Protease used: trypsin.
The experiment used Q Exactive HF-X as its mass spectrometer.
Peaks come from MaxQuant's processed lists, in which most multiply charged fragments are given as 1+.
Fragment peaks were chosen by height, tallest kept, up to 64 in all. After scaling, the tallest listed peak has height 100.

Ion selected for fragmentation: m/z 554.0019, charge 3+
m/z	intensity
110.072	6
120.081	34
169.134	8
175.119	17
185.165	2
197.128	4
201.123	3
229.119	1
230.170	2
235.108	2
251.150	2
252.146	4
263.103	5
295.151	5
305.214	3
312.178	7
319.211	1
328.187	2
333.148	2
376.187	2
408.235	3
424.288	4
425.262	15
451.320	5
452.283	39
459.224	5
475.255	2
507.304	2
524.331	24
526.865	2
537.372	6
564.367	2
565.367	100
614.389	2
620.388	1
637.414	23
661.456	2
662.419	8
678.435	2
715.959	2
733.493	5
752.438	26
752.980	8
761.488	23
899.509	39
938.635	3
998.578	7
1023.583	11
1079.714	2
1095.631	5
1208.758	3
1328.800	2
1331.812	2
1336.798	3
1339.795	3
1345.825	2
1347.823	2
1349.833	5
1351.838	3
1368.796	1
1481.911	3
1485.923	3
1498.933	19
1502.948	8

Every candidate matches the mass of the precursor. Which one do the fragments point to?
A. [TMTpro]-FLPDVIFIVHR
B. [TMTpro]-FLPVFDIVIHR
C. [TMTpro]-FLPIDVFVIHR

Candidate B: [TMTpro]-FLPVFDIVIHR. How many b and y ions does each candidate match? 8 for A, 15 for B and 9 for C.

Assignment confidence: high, 99%
Peaks accounted for: b2 at 565.37, b1 at 452.28, y7 at 899.51, immonium F at 120.08, y6 at 752.44, y4 at 524.33, y5 at 637.41, b4 at 761.49, y1 at 175.12, y3 at 425.26, b6 at 1023.58, b3 at 662.42, internal PV-CO at 169.13, y8 at 998.58, y2 at 312.18, immonium H at 110.07, a2 at 537.37, y2-NH3 at 295.15, internal FD at 263.10, a4 at 733.49, internal PVFD at 459.22, y9 at 1095.63, a1 at 424.29, internal PV at 197.13, tag ion at 305.21, internal DI-CO at 201.12, y3-NH3 at 408.24, internal FDI at 376.19, internal FD-CO at 235.11, internal VFDI at 475.26, internal DIV at 328.19, internal IH at 251.15, y4-NH3 at 507.30, internal DI at 229.12, y5-NH3 at 620.39, y5^2+ at 319.21